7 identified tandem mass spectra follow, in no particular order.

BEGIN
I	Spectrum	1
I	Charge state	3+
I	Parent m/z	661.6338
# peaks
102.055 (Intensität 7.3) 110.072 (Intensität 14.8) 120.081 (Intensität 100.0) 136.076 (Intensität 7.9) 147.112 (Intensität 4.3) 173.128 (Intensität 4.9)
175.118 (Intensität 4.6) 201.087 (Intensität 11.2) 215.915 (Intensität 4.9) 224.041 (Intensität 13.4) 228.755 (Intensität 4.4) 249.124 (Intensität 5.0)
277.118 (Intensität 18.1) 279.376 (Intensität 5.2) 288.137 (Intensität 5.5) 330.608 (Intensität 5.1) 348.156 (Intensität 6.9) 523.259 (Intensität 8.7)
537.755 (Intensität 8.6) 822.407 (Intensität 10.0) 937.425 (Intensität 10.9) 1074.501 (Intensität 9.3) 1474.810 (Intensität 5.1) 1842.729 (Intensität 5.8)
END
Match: EGFEAEFVHDGLEGYQR - fairly confident, 90%
Molecular formula: C88H123N23O30 | Precursor error: -0.5 ppm | Intensity explained: 79% | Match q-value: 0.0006 | Protein: Uncharacterized transcriptional regulatory protein YclJ (yclJ, P94413) | Protein positions: 23-39
Explained peaks:
y1: 175.118
y4: 523.259
y7: 822.407
y8: 937.425
y9: 1074.501
y9²⁺: 537.755
a1: 102.055
int. EA: 201.087
int. FE-CO: 249.124
int. FE: 277.118
int. FEA: 348.156
Imm-H: 110.072
Imm-F: 120.081
Imm-Y: 136.076

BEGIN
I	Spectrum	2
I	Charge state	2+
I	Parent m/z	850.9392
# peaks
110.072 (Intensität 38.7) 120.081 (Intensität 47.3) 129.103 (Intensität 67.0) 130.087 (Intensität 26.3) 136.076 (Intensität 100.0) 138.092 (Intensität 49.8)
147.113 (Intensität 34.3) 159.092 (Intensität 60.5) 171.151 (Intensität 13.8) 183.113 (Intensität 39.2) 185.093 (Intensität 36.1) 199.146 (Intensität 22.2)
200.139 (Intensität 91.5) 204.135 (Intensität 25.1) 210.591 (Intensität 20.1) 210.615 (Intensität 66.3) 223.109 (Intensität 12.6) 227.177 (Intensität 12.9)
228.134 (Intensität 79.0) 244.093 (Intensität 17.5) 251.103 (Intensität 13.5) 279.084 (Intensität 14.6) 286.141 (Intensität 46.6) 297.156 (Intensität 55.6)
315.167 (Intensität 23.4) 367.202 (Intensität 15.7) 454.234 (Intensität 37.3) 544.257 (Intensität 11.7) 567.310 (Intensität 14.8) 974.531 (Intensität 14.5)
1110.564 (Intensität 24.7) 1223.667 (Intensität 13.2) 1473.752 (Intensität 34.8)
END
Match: NLSYIC[+71.0371]QQLISYGK - fairly confident, 90%
Protein: Uroporphyrinogen-III C-methyltransferase (nasF, P42437) | Protein positions: 179-192
Explained peaks:
y1: 147.113
y2: 204.135
y3: 367.202
y4: 454.234
y5: 567.310
y9: 1110.564
y10: 1223.667
y12: 1473.752
b2: 228.134
b3: 315.167
y1-H2O: 129.103
y1-NH3: 130.087
b3-H2O: 297.156
a2: 200.139
int. SY-CO: 223.109
int. LI: 227.177
int. SY: 251.103
int. IC[+71.0371]QQ: 544.257
Imm-Y: 136.076

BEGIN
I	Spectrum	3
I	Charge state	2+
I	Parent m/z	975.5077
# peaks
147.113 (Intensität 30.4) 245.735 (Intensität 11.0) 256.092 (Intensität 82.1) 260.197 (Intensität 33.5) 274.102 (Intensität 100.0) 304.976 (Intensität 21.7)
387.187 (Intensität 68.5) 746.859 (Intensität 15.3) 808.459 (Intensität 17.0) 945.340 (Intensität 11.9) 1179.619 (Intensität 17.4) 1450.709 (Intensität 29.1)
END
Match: DSALIAEALEEGASGYLLK - fairly confident, 90%
Molecular formula: C86H140N20O31 | Precursor error: +0.8 ppm | Intensity explained: 80% | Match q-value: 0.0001 | Protein: Transcriptional regulatory protein LnrK (lnrK, P94439) | Protein positions: 86-104
Explained peaks:
y1: 147.113
y2: 260.197
y8: 808.459
y11: 1179.619
b3: 274.102
b4: 387.187
b3-H2O: 256.092

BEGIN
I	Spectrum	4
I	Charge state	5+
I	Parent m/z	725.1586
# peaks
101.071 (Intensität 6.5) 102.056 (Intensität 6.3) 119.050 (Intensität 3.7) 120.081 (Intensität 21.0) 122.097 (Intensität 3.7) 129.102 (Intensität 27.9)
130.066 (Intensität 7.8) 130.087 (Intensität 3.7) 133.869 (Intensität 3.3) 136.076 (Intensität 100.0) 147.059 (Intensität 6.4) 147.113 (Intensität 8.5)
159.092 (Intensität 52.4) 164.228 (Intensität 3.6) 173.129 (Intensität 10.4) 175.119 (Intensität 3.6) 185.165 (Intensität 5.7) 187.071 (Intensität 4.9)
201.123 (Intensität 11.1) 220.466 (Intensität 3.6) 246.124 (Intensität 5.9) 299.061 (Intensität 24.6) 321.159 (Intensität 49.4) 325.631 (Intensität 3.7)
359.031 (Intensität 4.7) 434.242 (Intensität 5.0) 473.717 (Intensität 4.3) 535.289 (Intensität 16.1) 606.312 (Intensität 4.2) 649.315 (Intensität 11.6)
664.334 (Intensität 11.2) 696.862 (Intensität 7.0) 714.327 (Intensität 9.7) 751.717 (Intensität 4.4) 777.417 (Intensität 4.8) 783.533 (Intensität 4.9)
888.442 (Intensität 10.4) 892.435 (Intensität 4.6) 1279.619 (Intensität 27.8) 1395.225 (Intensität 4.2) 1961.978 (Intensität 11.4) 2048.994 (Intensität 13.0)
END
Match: KYNGGGHPLASGASIYSWDEADRILADLETLC[+71.0371]K - fairly confident, 90%
Protein: Bifunctional oligoribonuclease and PAP phosphatase NrnA (nrnA, O34600) | Protein positions: 278-310
Explained peaks:
y1: 147.113
y2: 321.159
y3: 434.242
y4: 535.289
y5: 664.334
y6: 777.417
y7: 892.435
y15²⁺: 888.442
y16: 1961.978
y17: 2048.994
b7: 714.327
b14²⁺: 649.315
y1-H2O: 129.102
y1-NH3: 130.087
b14-H2O: 1279.619
b15-H2O²⁺: 696.862
int. SI-CO: 173.129
int. AD: 187.071
int. SI: 201.123
Imm-E: 102.056
Imm-Y: 136.076
Imm-W: 159.092

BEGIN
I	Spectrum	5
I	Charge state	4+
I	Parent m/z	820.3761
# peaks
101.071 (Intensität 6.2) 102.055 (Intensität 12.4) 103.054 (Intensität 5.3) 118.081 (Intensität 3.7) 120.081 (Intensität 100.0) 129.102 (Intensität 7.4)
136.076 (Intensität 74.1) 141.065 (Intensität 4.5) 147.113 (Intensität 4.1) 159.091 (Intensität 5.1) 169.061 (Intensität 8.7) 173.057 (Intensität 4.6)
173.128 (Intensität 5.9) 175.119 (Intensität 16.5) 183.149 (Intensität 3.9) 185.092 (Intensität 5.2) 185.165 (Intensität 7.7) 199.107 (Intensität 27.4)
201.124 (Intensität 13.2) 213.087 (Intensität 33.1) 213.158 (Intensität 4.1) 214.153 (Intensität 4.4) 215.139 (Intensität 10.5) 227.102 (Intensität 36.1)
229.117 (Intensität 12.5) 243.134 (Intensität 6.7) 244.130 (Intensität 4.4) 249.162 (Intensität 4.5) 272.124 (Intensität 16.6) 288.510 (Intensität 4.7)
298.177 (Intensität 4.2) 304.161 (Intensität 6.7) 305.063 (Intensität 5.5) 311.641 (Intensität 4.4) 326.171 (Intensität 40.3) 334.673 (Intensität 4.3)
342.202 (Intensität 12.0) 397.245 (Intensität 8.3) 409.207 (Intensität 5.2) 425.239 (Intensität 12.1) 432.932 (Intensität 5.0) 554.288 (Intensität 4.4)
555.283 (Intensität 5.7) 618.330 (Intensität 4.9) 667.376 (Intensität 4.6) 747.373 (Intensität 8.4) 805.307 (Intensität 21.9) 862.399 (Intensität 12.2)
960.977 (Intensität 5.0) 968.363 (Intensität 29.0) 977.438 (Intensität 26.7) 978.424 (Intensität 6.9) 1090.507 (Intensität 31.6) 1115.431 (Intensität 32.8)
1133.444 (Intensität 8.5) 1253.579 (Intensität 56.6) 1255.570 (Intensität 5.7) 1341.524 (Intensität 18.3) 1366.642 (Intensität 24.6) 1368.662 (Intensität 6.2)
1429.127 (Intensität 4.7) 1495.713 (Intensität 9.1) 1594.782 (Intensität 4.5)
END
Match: EGSDDYRYFPEPDLVELYIDDEWKER - fairly confident, 90%
Molecular formula: C148H208N34O51 | Precursor error: +0.8 ppm | Intensity explained: 82% | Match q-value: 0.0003 | Protein: Aspartyl/glutamyl-tRNA(Asn/Gln) amidotransferase subunit B (gatB, O30509) | Protein positions: 263-288
Explained peaks:
y1: 175.119
y2: 304.161
y4: 618.330
y5: 747.373
y6: 862.399
y7: 977.438
y8: 1090.507
y9: 1253.579
y10: 1366.642
y11: 1495.713
y12: 1594.782
b9: 1133.444
b2-H2O: 169.061
b7-H2O: 805.307
b8-H2O: 968.363
b9-H2O: 1115.431
b11-H2O: 1341.524
a1: 102.055
int. PD-CO: 185.092
int. LV-CO: 185.165
int. PE-CO: 199.107
int. DL-CO: 201.124
int. PD: 213.087
int. LV: 213.158
int. EL-CO: 215.139
int. PE: 227.102
int. DL: 229.117
int. EL: 243.134
int. PDL: 326.171
int. LVE: 342.202
int. PDLV: 425.239
Imm-F: 120.081
Imm-Y: 136.076
Imm-W: 159.091

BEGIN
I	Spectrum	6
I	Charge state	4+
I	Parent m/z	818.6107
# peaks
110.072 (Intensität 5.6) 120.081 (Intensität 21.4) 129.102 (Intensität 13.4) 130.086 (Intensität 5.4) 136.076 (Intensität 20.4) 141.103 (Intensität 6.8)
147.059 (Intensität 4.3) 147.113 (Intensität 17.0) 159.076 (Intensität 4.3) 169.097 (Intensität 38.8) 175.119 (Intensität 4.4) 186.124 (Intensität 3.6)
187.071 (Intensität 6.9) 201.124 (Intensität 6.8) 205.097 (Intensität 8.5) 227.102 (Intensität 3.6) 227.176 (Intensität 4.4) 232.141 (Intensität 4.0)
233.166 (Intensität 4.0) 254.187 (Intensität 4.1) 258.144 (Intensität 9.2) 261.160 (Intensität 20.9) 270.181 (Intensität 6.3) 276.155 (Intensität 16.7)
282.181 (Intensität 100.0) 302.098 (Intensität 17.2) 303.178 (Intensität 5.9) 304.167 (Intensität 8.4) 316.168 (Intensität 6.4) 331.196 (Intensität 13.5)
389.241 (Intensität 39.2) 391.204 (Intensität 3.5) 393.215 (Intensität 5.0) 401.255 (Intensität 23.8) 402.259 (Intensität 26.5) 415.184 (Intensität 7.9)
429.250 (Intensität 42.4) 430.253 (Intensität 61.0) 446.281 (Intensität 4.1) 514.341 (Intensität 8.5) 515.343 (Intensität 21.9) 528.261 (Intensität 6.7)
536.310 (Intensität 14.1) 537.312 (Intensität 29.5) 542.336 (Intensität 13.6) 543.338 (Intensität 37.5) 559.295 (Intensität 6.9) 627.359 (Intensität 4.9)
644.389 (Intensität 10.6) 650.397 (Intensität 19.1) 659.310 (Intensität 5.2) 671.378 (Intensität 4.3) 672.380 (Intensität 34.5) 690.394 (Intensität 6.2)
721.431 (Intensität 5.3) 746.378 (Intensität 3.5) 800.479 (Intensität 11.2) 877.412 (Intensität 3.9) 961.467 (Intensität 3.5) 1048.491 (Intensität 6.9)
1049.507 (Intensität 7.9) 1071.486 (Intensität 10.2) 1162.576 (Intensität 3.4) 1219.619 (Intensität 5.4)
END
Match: DADLLISEC[+71.0371]NFYADQDGTSAGHMNSLEAGR - fairly confident, 90%
Protein: Probable metallo-hydrolase YhfI (yhfI, O07607) | Protein positions: 168-197
Explained peaks:
y1: 175.119
y2: 232.141
y3: 303.178
y7: 746.378
y8: 877.412
y10: 1071.486
b2: 187.071
b3: 302.098
b4: 415.184
b5: 528.261
a2: 159.076
Imm-H: 110.072
Imm-F: 120.081
Imm-Y: 136.076

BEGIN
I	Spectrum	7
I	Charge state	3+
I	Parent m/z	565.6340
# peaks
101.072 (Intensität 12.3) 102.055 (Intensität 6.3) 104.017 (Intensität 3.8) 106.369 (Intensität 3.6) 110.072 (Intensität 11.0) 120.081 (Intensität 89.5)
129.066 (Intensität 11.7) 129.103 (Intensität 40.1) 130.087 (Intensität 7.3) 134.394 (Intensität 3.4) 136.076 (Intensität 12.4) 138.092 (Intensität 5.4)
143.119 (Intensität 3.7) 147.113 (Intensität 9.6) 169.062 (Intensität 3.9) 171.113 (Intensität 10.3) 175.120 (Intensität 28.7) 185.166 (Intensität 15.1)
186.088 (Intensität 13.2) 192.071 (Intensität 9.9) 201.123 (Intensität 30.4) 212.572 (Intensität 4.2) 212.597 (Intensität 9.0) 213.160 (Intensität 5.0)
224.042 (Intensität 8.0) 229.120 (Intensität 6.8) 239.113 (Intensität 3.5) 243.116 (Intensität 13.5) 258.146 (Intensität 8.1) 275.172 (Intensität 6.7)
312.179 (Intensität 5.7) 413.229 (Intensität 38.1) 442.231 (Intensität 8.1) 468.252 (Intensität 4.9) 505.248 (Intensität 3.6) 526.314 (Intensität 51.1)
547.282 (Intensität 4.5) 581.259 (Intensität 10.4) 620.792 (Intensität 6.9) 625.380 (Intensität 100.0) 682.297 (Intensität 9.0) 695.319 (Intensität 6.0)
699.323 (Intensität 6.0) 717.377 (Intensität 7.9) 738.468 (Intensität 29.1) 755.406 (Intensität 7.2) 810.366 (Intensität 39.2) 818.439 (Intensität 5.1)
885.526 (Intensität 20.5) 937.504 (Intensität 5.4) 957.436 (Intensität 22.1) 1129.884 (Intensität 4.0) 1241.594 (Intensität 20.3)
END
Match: KYSSDTQFIVITHR - confident, 99%
Molecular formula: C76H119N21O23 | Precursor error: +0.8 ppm | Intensity explained: 61% | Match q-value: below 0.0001 | Protein: Chromosome partition protein Smc (smc, P51834) | Protein positions: 1137-1150
Explained peaks:
y1: 175.120
y2: 312.179
y3: 413.229
y4: 526.314
y5: 625.380
y6: 738.468
y7: 885.526
b5: 581.259
b7: 810.366
b8: 957.436
int. IV-CO: 185.166
int. IV: 213.160
int. TH: 239.113
Imm-Q: 101.072
Imm-H: 110.072
Imm-F: 120.081
Imm-Y: 136.076

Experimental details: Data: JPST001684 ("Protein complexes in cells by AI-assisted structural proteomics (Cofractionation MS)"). The sample was prepared from Bacillus subtilis subsp. subtilis str. 168. Digestion: trypsin. Spectrometer: Q Exactive.